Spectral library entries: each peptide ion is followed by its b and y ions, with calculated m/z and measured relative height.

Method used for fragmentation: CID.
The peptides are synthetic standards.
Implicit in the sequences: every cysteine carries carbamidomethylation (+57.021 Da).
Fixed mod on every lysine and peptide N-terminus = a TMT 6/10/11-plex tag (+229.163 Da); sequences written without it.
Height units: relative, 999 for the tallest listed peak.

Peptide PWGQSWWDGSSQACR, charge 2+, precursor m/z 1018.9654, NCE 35
[406.187,20] y3
[513.302,70] b2
[533.722,20] y9^2+
[534.245,10] y4
[570.324,60] b3
[621.277,30] y5
[670.278,20] y11^2+
[698.382,110] b4
[708.309,30] y6
[734.307,20] y12^2+
[762.818,10] y13^2+
[765.331,999] y7
[785.414,120] b5
[855.858,30] y14^2+
[880.358,90] y8
[971.494,120] b6
[1066.437,100] y9
[1157.573,90] b7
[1252.516,70] y10
[1272.600,809] b8
[1329.621,30] b9
[1339.548,110] y11
[1416.653,30] b10
[1467.607,30] y12
[1503.685,20] b11
[1524.628,80] y13
[1631.744,20] b12
[1702.781,10] b13
[1710.708,20] y14
[1862.812,40] b14

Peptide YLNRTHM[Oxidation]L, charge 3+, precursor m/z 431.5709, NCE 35
[279.137,128] y2
[393.234,26] b1
[394.198,589] y6^2+
[416.196,230] y3
[507.788,999] b6^2+
[581.305,205] b7^2+

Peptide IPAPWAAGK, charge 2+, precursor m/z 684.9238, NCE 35
[343.254,430] b1
[376.276,20] y1
[429.755,120] y6^2+
[433.297,70] y2
[440.307,10] b2
[504.334,80] y3
[511.344,100] b3
[513.800,80] y8^2+
[575.371,80] y4
[761.451,10] y5
[794.476,20] b5
[858.503,170] y6
[865.513,20] b6
[929.541,20] y7
[936.550,20] b7
[1026.593,999] y8

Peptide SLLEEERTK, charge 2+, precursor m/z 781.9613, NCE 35
[317.202,220] b1
[376.276,170] y1
[381.737,20] y4^2+
[430.286,300] b2
[446.258,60] y5^2+
[477.323,210] y2
[510.780,30] y6^2+
[543.370,380] b3
[567.322,20] y7^2+
[594.327,40] b8^2+
[623.864,70] y8^2+
[633.424,599] y3
[672.413,609] b4
[762.467,999] y4
[801.456,759] b5
[891.510,440] y5
[930.498,599] b6
[1020.552,290] y6
[1086.599,160] b7
[1133.636,310] y7
[1187.647,120] b8
[1246.720,220] y8

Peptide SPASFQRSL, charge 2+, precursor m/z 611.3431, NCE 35
[219.134,27] y2
[317.202,432] b1
[375.235,27] y3
[453.246,27] y8^2+
[485.292,135] b3
[502.280,500] b7^2+
[503.294,270] y4
[545.796,216] b8^2+
[572.324,216] b4
[650.362,40] y5
[719.393,203] b5
[737.394,108] y6
[808.431,40] y7
[847.451,203] b6
[905.484,999] y8

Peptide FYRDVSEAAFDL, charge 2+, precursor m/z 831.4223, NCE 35
[377.239,10] b1
[394.197,10] y3
[499.269,10] b6^2+
[563.790,70] b7^2+
[599.309,90] b8^2+
[634.827,190] b9^2+
[643.307,20] y11^2+
[696.403,10] b3
[708.361,140] b10^2+
[765.875,999] b11^2+
[811.430,70] b4
[910.498,10] b5
[997.530,10] b6
[1126.573,30] b7
[1197.610,30] b8
[1268.647,80] b9
[1285.606,20] y11
[1415.716,10] b10

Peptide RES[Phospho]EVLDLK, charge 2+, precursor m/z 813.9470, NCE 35
[359.239,20] y4^2+
[376.276,280] y1
[386.271,130] b1
[455.715,30] b5^2+
[473.295,20] y6^2+
[489.360,999] y2
[512.257,20] b6^2+
[515.314,100] b2
[556.794,20] y7^2+
[569.771,30] b7^2+
[604.387,160] y3
[626.313,80] b8^2+
[682.312,20] b3
[717.471,170] y4
[910.423,100] b5
[945.582,140] y6
[1023.507,110] b6
[1112.580,80] y7
[1138.534,619] b7
[1251.618,110] b8